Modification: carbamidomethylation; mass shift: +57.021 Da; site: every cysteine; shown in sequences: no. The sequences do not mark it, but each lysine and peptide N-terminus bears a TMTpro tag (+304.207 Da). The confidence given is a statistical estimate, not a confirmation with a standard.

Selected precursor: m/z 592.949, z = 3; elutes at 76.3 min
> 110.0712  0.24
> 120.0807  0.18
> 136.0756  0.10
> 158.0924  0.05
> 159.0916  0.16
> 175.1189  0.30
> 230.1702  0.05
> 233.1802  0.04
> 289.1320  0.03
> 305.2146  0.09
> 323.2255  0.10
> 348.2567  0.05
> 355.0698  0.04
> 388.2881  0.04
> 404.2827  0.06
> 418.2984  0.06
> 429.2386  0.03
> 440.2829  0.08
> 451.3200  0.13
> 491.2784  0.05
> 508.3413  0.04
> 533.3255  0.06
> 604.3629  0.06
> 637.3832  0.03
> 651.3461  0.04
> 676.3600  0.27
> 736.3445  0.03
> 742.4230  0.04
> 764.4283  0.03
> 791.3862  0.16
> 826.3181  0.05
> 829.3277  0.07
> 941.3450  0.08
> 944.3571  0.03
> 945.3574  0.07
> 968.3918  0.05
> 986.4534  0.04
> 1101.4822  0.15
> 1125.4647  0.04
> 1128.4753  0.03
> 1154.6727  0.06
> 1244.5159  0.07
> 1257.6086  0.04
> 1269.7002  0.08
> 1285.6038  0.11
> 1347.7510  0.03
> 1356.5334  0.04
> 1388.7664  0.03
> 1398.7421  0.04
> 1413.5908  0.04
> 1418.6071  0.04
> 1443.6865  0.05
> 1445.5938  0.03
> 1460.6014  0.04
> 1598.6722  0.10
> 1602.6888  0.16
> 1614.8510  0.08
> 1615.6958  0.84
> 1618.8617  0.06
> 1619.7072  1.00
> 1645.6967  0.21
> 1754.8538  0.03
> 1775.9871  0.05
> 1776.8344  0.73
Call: VECVGDDIAWMR + a sodium ion in place of a proton (+21.982 Da) (site open) (strong)
Measured neutral mass: 1775.825 Da
Explained peaks:
> 110.0712  0.24 (?)
> 120.0807  0.18 (?)
> 136.0756  0.10 (?)
> 158.0924  0.05 (y1-NH3)
> 159.0916  0.16 (immonium W)
> 175.1189  0.30 (y1)
> 230.1702  0.05 (?)
> 233.1802  0.04 (?)
> 289.1320  0.03 (y2-NH3)
> 305.2146  0.09 (tag ion)
> 323.2255  0.10 (?)
> 348.2567  0.05 (?)
> 355.0698  0.04 (?)
> 388.2881  0.04 (?)
> 404.2827  0.06 (b1)
> 418.2984  0.06 (?)
> 429.2386  0.03 (?)
> 440.2829  0.08 (?)
> 451.3200  0.13 (?)
> 491.2784  0.05 (?)
> 508.3413  0.04 (?)
> 533.3255  0.06 (b2)
> 604.3629  0.06 (?)
> 637.3832  0.03 (?)
> 651.3461  0.04 (?)
> 676.3600  0.27 (y5)
> 736.3445  0.03 (?)
> 742.4230  0.04 (?)
> 764.4283  0.03 (?)
> 791.3862  0.16 (y6)
> 826.3181  0.05 (?)
> 829.3277  0.07 (?)
> 941.3450  0.08 (?)
> 944.3571  0.03 (?)
> 945.3574  0.07 (?)
> 968.3918  0.05 (y8-NH3)
> 986.4534  0.04 (b6)
> 1101.4822  0.15 (b7)
> 1125.4647  0.04 (?)
> 1128.4753  0.03 (?)
> 1154.6727  0.06 (?)
> 1244.5159  0.07 (y10)
> 1257.6086  0.04 (a9)
> 1269.7002  0.08 (?)
> 1285.6038  0.11 (b9)
> 1347.7510  0.03 (?)
> 1356.5334  0.04 (y11-NH3)
> 1388.7664  0.03 (?)
> 1398.7421  0.04 (?)
> 1413.5908  0.04 (?)
> 1418.6071  0.04 (?)
> 1443.6865  0.05 (?)
> 1445.5938  0.03 (?)
> 1460.6014  0.04 (?)
> 1598.6722  0.10 (?)
> 1602.6888  0.16 (?)
> 1614.8510  0.08 (?)
> 1615.6958  0.84 (?)
> 1618.8617  0.06 (?)
> 1619.7072  1.00 (?)
> 1645.6967  0.21 (?)
> 1754.8538  0.03 (?)
> 1775.9871  0.05 (?)
> 1776.8344  0.73 (precursor)

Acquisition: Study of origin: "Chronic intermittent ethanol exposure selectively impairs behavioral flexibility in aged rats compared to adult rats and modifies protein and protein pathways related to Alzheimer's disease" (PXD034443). The analysed material came from Rattus norvegicus. Conditions of this sample: material: hippocampus; time: aged (70 weeks old at start); tmt mix: ethanol gavage and water gavage rats; fraction: 18. The digesting enzyme was trypsin. Instrument | Q Exactive HF.